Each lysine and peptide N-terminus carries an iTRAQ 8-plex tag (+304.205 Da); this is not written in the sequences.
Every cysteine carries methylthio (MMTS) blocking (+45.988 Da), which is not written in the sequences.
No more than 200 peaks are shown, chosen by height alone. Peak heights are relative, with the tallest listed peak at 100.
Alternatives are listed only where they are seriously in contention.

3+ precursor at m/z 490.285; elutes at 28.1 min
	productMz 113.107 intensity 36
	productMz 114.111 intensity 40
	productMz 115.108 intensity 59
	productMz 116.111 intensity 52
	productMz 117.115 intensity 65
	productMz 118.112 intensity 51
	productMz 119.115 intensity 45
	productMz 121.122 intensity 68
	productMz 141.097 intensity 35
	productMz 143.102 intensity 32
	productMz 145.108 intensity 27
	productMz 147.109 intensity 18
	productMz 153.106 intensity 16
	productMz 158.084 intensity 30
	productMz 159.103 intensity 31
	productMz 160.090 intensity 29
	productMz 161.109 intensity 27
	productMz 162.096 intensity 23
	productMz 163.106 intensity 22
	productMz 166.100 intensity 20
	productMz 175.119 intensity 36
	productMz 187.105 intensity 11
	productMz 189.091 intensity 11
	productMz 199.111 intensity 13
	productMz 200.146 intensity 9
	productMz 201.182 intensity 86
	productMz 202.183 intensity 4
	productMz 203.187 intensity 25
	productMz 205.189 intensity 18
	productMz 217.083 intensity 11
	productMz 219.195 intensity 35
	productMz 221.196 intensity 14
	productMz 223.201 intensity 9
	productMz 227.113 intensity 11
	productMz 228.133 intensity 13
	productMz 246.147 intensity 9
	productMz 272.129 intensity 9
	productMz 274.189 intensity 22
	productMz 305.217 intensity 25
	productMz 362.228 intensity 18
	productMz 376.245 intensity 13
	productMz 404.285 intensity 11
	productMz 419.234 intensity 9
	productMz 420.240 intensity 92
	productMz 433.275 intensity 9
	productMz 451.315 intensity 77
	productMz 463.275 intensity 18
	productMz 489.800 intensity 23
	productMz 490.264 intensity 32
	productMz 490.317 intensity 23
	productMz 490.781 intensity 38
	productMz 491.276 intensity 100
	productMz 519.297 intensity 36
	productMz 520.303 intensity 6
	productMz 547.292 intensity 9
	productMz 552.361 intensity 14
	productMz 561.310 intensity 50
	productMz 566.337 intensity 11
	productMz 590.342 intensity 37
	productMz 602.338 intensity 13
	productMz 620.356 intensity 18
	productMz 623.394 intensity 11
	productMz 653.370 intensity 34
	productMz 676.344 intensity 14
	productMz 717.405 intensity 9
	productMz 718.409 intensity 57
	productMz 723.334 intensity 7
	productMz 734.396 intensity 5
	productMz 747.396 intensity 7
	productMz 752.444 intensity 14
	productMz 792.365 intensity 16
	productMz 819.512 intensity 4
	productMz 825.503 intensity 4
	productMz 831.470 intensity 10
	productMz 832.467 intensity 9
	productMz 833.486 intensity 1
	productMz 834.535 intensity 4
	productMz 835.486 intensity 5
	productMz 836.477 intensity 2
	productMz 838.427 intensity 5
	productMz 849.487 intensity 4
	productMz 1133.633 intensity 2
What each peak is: tag reporter (113.107), tag reporter (114.111), tag reporter (115.108), tag reporter (116.111), tag reporter (117.115), tag reporter (118.112), tag reporter (119.115), tag reporter (121.122), b(1) (420.240), y(1) (451.315), b(2) (519.297), b(2) iso1 (520.303), y(2) (552.361), b(3)-18 (602.338), b(3) (620.356), y(3) (623.394), b(4) (717.405), y(4) (752.444), y(5)-18 (831.470), y(5)-18 iso1 (832.467), y(5) (849.487)
Interpretation: DVTPEATK
Assignment confidence: 99%
PTMs: only the fixed ones; Molecular formula: C50[13C]14H109N15[15N]2O21; Monoisotopic mass: 1467.8394 Da; Bonds covered: 7 of 7; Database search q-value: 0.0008

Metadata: Sample species: Homo sapiens. Protease for the digest: trypsin. Note that the instrument was TripleTOF 5600.